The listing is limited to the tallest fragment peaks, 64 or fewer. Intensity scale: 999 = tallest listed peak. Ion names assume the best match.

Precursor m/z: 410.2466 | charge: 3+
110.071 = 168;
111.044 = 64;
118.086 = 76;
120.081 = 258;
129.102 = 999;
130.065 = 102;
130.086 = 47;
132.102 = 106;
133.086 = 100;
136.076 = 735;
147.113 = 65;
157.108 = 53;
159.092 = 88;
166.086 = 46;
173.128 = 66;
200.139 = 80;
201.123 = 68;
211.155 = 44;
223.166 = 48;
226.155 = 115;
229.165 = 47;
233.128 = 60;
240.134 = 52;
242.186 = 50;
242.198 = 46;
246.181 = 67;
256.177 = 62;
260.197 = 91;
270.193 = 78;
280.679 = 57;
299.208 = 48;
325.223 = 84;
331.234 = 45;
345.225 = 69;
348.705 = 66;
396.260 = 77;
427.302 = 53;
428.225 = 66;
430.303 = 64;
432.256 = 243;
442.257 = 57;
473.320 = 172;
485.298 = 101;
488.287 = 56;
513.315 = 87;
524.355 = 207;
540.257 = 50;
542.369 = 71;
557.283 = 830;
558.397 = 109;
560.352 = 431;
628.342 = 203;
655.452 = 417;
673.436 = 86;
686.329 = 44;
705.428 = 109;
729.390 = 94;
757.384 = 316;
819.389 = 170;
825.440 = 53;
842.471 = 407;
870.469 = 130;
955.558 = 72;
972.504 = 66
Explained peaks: 118.086 (y1+) | 242.198 (a2+) | 246.181 (y2+) | 270.193 (b2+) | 513.315 (b4+) | 628.342 (b5+) | 729.390 (a6+) | 757.384 (b6+) | 842.471 (a7+) | 870.469 (b7+)
Proposed peptides:
1. RLKDDEILKV - 0.90
Monoisotopic mass: 1227.7187 Da | Mass error: -0.6 ppm | Matched intensity: 17% | From protein: Protein sel-1 homolog 3 (SEL1L3, Q68CR1) | Protein positions: 659-668 | Neutral mass: 1227.718 Da | Order not shown by the fragments: R1-L2, K3-D4
Probably mixed in: RVWDISGLRK, 3+, precursor 410.58. Ions: 147.113 (y1+) | 256.177 (b2+) | 442.257 (b3+) | 473.320 (y4+) | 557.283 (b4+) | 560.352 (y5+) | 673.436 (y6+)

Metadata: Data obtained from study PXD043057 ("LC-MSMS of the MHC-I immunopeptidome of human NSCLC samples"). The sample under study is from Homo sapiens. Sample conditions: material: lung tumor tissue; clinical group: non-small cell lung carcinoma; extract: MHC class I immunoprecipitation (W6/32), eluted peptides. The analysis was done without digesting the sample with a protease. The measurements were made on orbitrap.